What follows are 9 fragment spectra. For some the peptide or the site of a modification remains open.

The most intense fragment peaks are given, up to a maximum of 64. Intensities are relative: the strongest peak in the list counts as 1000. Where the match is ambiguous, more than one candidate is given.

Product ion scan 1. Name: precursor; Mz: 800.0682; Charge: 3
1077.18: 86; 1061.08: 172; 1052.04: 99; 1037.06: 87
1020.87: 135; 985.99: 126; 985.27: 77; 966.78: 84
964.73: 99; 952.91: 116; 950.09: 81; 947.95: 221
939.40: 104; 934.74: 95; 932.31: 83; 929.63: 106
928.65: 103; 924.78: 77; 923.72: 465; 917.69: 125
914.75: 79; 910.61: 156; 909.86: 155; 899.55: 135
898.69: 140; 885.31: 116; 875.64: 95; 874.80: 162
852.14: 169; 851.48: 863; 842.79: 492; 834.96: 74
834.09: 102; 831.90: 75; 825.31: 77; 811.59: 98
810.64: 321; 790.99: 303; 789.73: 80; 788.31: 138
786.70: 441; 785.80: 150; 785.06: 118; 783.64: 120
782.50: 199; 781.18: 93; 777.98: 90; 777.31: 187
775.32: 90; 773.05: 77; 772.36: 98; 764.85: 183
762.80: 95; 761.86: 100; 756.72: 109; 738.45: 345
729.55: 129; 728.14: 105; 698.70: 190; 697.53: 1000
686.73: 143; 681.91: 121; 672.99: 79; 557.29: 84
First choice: unassigned

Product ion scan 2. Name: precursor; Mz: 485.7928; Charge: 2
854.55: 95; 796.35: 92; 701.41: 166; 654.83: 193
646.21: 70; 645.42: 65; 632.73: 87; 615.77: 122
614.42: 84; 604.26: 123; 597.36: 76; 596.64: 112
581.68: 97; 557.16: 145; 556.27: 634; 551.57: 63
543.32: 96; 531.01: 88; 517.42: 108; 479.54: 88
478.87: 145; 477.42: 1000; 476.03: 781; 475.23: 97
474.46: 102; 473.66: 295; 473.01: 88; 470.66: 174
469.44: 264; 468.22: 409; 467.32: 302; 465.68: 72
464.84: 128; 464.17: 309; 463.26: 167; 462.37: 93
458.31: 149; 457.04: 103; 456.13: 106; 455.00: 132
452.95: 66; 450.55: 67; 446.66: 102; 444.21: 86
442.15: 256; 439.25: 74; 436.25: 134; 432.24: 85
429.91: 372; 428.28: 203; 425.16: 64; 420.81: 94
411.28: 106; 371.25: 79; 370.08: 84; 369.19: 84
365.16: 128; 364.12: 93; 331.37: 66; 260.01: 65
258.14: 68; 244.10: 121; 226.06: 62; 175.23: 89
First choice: unassigned

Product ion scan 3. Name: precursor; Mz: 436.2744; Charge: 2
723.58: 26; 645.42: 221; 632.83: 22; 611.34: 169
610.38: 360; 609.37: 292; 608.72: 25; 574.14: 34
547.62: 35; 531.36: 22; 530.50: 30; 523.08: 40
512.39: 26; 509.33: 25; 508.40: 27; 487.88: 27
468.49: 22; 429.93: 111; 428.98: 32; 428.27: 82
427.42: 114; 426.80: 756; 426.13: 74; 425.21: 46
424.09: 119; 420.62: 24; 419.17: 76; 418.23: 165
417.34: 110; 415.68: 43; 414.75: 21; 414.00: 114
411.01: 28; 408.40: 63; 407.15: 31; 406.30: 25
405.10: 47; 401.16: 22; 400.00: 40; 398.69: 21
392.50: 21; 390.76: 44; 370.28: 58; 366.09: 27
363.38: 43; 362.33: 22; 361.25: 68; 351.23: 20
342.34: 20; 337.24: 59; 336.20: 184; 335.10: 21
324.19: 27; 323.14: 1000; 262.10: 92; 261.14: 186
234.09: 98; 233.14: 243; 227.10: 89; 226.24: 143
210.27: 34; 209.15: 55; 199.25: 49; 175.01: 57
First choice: not identified

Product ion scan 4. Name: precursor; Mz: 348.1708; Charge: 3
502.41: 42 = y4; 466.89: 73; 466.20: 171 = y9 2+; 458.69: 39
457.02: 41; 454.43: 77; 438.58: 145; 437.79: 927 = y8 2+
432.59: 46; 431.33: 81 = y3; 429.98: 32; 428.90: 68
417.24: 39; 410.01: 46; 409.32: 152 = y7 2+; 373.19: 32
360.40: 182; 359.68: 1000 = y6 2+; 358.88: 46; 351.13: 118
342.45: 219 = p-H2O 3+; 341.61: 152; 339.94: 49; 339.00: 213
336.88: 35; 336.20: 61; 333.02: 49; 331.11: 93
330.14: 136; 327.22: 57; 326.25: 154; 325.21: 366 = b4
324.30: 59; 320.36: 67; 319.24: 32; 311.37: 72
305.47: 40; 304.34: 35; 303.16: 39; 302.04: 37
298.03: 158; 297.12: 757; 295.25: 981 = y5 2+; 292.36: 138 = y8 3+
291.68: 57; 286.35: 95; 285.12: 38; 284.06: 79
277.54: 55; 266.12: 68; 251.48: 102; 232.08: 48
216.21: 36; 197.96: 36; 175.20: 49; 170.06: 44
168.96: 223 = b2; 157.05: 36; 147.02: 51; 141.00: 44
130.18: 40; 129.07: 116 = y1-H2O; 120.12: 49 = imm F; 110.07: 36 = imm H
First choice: [Dehydrated]-EGGVESAFHK [99%]

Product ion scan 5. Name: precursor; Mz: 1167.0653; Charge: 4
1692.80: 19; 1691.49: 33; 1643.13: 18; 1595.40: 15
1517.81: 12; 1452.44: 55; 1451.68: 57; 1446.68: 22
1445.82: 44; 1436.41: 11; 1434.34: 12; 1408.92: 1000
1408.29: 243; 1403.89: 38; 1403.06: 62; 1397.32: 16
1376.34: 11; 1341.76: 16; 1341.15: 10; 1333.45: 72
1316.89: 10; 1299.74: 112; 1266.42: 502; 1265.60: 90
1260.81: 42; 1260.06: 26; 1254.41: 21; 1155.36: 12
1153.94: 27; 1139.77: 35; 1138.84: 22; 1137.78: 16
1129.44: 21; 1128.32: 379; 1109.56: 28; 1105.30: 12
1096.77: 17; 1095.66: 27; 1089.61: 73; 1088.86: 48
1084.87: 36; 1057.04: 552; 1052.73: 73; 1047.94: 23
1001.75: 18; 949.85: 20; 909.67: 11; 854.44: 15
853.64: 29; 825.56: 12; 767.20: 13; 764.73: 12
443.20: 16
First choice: no reliable match

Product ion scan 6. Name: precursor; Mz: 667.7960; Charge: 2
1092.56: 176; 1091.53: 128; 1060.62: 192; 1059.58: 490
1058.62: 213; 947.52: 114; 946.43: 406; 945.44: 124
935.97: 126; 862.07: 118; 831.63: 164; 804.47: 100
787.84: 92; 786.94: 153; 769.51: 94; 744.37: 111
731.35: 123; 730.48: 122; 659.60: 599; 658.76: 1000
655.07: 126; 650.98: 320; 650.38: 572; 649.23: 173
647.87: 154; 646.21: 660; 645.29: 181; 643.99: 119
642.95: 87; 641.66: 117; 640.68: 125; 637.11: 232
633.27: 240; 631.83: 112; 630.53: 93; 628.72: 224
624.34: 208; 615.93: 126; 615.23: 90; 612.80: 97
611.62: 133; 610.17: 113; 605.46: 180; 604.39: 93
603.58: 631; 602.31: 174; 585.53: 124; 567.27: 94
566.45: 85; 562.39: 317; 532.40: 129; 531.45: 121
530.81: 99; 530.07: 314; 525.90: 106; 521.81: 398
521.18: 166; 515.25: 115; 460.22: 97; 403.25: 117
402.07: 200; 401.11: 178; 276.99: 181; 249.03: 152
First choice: not identified

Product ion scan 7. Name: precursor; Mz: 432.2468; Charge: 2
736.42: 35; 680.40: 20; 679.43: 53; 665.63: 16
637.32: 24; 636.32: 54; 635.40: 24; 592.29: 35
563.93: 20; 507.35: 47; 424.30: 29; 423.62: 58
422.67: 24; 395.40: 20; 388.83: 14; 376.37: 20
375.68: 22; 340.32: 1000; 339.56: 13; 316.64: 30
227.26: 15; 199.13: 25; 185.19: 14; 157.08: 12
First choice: not identified

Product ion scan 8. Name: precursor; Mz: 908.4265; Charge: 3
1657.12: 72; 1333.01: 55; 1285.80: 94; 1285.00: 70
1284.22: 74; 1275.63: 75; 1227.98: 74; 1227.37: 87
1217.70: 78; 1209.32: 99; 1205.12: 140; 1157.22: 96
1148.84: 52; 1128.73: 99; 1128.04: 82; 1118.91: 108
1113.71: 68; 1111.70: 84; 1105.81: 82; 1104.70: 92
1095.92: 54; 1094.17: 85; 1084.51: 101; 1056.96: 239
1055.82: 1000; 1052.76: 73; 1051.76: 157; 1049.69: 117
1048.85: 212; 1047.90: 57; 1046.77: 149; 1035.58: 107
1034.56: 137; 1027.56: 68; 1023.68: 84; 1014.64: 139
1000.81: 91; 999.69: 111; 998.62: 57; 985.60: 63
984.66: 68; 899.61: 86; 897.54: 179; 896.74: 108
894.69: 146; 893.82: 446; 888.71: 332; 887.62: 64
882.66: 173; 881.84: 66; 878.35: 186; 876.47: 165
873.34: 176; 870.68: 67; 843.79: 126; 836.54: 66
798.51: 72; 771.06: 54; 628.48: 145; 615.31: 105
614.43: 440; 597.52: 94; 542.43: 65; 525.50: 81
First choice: no reliable match

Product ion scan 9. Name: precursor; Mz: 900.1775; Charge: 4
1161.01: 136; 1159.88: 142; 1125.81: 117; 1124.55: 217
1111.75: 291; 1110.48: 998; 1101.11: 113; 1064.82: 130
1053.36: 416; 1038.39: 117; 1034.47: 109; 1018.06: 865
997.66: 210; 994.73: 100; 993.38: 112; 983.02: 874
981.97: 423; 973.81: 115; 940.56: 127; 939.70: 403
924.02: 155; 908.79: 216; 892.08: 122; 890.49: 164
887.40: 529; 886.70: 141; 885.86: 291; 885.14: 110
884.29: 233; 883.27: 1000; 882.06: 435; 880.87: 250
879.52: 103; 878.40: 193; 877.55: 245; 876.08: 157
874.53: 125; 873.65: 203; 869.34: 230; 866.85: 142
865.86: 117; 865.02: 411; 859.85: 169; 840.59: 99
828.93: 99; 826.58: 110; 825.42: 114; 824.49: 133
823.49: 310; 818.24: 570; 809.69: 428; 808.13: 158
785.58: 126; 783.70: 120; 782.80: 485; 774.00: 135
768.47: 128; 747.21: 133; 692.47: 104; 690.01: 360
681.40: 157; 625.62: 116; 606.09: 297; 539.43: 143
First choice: no reliable match

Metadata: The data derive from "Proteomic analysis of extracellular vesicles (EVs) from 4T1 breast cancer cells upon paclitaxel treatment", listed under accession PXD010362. The sample derives from Mus musculus. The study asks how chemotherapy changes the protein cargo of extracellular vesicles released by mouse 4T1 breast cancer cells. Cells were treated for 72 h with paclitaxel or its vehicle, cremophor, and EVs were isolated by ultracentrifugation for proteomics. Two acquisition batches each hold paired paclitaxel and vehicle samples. The mass spectrometer was LTQ Orbitrap Elite. Low-resolution MS/MS; allow 0.5 m/z on fragment masses.